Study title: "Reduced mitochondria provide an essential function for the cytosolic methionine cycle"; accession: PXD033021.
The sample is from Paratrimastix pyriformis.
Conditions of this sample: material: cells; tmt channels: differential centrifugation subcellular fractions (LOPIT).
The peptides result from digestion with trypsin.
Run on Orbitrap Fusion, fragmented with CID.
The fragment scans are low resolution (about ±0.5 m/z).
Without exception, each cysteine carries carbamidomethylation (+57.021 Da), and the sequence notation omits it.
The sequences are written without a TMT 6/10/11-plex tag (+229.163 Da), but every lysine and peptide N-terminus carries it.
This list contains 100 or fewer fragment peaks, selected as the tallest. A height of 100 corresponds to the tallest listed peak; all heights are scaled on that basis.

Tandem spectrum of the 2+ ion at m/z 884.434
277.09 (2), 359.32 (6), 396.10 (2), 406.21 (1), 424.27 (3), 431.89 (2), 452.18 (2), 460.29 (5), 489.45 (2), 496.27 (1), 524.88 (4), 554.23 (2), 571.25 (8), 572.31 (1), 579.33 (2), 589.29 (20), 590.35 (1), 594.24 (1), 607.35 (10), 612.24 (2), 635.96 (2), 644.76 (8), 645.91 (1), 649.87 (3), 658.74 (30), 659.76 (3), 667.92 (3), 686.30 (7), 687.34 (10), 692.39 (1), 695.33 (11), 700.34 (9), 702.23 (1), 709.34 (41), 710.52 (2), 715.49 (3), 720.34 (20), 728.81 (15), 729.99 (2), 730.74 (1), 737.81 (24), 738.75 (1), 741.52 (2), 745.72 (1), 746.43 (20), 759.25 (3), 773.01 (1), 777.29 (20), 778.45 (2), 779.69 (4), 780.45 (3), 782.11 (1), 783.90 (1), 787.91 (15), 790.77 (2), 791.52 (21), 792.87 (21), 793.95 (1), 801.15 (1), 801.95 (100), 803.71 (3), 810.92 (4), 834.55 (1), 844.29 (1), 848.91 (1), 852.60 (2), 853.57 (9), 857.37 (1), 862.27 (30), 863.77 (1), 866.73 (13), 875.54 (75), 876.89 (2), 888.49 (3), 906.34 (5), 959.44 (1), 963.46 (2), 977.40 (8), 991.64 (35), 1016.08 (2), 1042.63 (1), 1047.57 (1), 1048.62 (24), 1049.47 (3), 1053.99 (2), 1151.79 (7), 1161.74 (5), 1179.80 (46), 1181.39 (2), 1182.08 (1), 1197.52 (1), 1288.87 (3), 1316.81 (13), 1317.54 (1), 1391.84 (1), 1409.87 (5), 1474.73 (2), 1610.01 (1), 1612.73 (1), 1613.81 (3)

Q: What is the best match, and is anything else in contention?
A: ETFLAAEGMHTGQF
Confidence: very high, 99%

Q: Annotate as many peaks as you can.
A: b_1 (359.32), b_2 (460.29), y_10^2 (524.88), y_5-H2O (571.25), y_5 (589.29), y_5 iso1 (590.35), b_3 (607.35), b_10^2 (658.74), b_11^2 (709.34), y_6 or b_4 (720.34), b_12^2 (737.81), y_7-H2O (759.25), y_7 (777.29), y_7 iso1 (778.45), b_5 (791.52), b_13^2 (801.95), b_6 (862.27), prec-H2O^2 (875.54), y_8-H2O (888.49), y_8 (906.34), y_9 (977.40), b_7 (991.64), b_8 or y_10 (1048.62), b_9 (1179.80), b_10 (1316.81), y_13 (1409.87)